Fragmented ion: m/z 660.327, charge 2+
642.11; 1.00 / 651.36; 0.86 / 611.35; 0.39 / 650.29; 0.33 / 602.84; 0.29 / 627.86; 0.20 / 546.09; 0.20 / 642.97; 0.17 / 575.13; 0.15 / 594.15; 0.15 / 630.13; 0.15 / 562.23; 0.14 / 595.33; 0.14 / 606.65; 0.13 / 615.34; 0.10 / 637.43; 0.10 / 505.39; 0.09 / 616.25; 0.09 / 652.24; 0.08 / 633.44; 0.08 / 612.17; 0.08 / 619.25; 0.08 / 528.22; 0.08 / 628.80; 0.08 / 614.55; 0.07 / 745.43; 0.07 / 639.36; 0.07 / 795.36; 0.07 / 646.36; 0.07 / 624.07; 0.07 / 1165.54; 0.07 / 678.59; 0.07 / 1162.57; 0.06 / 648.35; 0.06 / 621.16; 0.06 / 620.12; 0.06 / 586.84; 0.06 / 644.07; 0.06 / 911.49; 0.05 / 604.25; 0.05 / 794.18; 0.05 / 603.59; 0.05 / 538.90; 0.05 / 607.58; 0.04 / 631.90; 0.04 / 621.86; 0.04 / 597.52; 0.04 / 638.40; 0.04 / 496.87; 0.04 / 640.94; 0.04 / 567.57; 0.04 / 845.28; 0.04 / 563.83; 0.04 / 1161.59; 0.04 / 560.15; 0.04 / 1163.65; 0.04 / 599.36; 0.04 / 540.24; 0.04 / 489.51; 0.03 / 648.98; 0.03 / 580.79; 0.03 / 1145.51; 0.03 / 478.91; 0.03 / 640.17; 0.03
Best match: (tmt)-NNSAENNTAR (prob. 0.90)
Calculated monoisotopic mass: 1318.6428 Da
Protein's organism: Rattus norvegicus
What each peak is: 575.13 [y5], 745.43 [b5], 1145.51 [b9], 528.22 [b3-NH3], 599.36 [b4-NH3], 651.36 [precursor-H2O++]

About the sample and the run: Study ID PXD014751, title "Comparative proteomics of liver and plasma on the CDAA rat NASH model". Species sampled: Rattus norvegicus. Experimental condition: strain: Han Wistar (RjHan:WI); time: 12 weeks on diet; diet: CDAA and CSAA animals mixed in one TMT plex. Proteins were subjected to digestion with trypsin. Peptides were fragmented with CID and the spectra were recorded on Orbitrap Fusion Lumos. Fragments were measured at unit resolution, so match them within 0.5 m/z.